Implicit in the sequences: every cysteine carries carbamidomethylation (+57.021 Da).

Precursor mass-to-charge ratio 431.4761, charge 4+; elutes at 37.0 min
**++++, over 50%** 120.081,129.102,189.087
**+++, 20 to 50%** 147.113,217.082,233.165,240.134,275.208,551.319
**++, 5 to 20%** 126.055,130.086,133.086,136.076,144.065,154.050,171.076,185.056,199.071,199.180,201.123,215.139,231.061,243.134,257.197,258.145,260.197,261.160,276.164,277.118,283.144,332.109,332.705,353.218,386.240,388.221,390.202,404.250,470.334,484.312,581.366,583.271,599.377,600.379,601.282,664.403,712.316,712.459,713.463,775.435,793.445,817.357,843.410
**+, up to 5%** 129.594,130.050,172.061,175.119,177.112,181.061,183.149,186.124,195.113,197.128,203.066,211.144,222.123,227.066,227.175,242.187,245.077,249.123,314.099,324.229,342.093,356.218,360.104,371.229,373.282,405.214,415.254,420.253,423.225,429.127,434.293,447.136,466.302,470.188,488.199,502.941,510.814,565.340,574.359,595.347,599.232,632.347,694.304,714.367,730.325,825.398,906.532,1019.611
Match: SEDDEKLIELFEKK, 99%
Calculated monoisotopic mass: 1721.8723 Da
Mass error: +1.7 ppm
Bonds covered: 12 of 13
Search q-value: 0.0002
From protein: Small GTP-binding protein (Cthe_0042, A3DBF4)
Position in protein: 105-118
Residues whose order the peaks leave open: S1-E2
Fragment annotation: y(1) at 147.113; y(2) at 275.208; y(3) at 404.250; y(4) at 551.319; y(4)++ at 276.164; y(5) at 664.403; y(5)++ at 332.705; y(6) at 793.445; y(7) at 906.532; y(8) at 1019.611; y(9)++ at 574.359; y(12)+++ at 502.941; b(2) at 217.082; b(3) at 332.109; b(4) at 447.136; b(7) at 817.357; y(1)-H2O at 129.102; y(1)-NH3 at 130.086; y(2)-H2O at 257.197; y(2)-NH3++ at 129.594; y(3)-H2O at 386.240; y(6)-H2O at 775.435; y(6)-H2O++ at 388.221; b(2)-H2O at 199.071; b(3)-H2O at 314.099; b(4)-H2O at 429.127; a(2) at 189.087; int. LI-CO at 199.180; int. DD-CO at 203.066; int. IE-CO at 215.139; int. ED-H2O at 227.066; int. LI at 227.175; int. DD at 231.061; int. EK-H2O at 240.134; int. KL at 242.187; int. IE at 243.134; int. ED at 245.077; int. FE-CO at 249.123; int. EK at 258.145; int. FE at 277.118; int. EDD-H2O at 342.093; int. EKL-H2O at 353.218; int. LIE at 356.218; int. EDD at 360.104; int. EKL at 371.229; int. FEK at 405.214; int. EKLI at 484.312; int. DDEK at 488.199; F immonium at 120.081
Another precursor seems to contribute: FLEPILK/2 at m/z 430.27, with y(2) at 260.197; b(2) at 261.160; y(3) at 373.282; b(3) at 390.202; y(4) at 470.334; y(5) at 599.377; y(6) at 712.459

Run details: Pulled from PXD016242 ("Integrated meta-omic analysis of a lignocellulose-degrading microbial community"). Conditions of this sample: organism: SEM1b microbial consortium (Ruminiclostridium thermocellum, Coprothermobacter proteolyticus, Methanothermobacter thermautotrophicus and others); material: cells from culture; medium: spruce cellulose medium; time: 23 h. Digestion protease: trypsin. Spectra were acquired by HCD fragmentation; the instrument was Q Exactive.